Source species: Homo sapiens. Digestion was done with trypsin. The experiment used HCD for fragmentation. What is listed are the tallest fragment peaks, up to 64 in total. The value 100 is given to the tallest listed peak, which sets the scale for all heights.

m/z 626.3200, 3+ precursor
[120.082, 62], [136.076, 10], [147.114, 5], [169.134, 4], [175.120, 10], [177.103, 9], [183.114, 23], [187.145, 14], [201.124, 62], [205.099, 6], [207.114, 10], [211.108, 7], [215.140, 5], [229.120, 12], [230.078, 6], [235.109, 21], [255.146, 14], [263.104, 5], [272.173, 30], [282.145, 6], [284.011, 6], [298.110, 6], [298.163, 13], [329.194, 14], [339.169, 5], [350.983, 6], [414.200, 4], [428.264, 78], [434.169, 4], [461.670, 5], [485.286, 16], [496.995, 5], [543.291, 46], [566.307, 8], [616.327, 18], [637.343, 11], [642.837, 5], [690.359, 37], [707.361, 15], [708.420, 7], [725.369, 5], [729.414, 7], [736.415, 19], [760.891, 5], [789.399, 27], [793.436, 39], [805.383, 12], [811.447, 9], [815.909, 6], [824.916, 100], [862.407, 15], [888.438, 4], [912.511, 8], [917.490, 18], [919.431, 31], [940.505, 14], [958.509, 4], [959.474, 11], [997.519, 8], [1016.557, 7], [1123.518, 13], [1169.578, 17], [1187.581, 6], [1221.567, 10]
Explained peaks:
175.120  y1
272.173  y2
428.264  y4
543.291  y5
690.359  y6
805.383  y7
862.407  y8
919.431  y9
1123.518  y11
725.369  y14(2+)
760.891  y15(2+)
789.399  y16(2+)
824.916  y17(2+)
229.120  b2
811.447  b9
958.509  b10
1187.581  b13
255.146  y2-17
815.909  y17-18(2+)
211.108  b2-18
282.145  b3-18
339.169  b4-18
566.307  b6-18
637.343  b7-18
736.415  b8-18
793.436  b9-18
940.505  b10-18
997.519  b11-18
1169.578  b13-18
201.124  a2
177.103  GF-28 internal
205.099  GF internal
230.078  GGD internal
235.109  DF-28 internal
263.104  DF internal
120.082  F immonium
Proposed peptide: EVAGARAVGFGGDFDGVPR (prob. 99%)
Mods: none
Monoisotopic mass: 1875.9228 Da
Precursor error: +8.2 ppm
Intensity explained: 75%
Cleavages seen: 14 of 18
From protein: Dipeptidase 1 (DPEP1, P16444)
Observed mass: 1875.938 Da
Order not shown by the fragments: E1-V2, R6-V8, G16-V17